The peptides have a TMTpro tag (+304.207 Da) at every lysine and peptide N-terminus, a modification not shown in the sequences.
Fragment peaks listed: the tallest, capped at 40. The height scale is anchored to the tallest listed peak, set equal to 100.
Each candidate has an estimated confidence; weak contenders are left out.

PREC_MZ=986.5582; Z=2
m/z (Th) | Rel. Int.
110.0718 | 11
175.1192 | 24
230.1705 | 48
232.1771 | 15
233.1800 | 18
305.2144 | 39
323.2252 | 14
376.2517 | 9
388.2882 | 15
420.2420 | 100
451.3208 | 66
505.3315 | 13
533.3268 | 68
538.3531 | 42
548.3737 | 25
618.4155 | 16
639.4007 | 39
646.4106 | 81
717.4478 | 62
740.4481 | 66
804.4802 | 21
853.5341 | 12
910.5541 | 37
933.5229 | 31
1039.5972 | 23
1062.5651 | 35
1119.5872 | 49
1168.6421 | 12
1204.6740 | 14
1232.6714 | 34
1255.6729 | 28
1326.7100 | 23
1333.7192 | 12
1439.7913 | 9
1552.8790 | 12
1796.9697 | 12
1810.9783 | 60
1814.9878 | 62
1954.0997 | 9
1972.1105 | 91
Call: N(+0.98)LLASEEGITTSK
ID confidence: confident
Modified residues: deamidation on N1 | Chemical formula: C73[13C]14H148N16[15N]4O30 | Calculated mass: 1971.1021 Da | Precursor mass error: -0.1 ppm | Cleavages seen: 12 of 12 | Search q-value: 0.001 | Protein: Myomesin-1 (MYOM1, P52179) | Neutral mass: 1971.102 Da | Order taken from the database: none
Identified fragments: b1+ = 420.2420, p+ = 1972.1105, b3+ = 646.4106, b2+ = 533.3268, y4+ = 740.4481, y1+ = 451.3208, b4+ = 717.4478, b8+ = 1119.5872, y2+ = 538.3531, y3+ = 639.4007, whole tag = 305.2144, y6+ = 910.5541, b7+ = 1062.5651, b9+ = 1232.6714, b6+ = 933.5229, y9+ = 1255.6729, y7+ = 1039.5972, y10+ = 1326.7100, b5+ = 804.4802, a3+ = 618.4155, a9+ = 1204.6740, a2+ = 505.3315, y8+ = 1168.6421, b10+ = 1333.7192, y12+ = 1552.8790, y5+ = 853.5341, y11+ = 1439.7913

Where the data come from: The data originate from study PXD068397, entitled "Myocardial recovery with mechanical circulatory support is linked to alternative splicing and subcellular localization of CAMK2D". Species of origin: Homo sapiens. Peptides were produced with trypsin as the protease. Spectra from Q Exactive HF-X. The peak lists were processed by MaxQuant, which moves fragments of known charge to their 1+ m/z.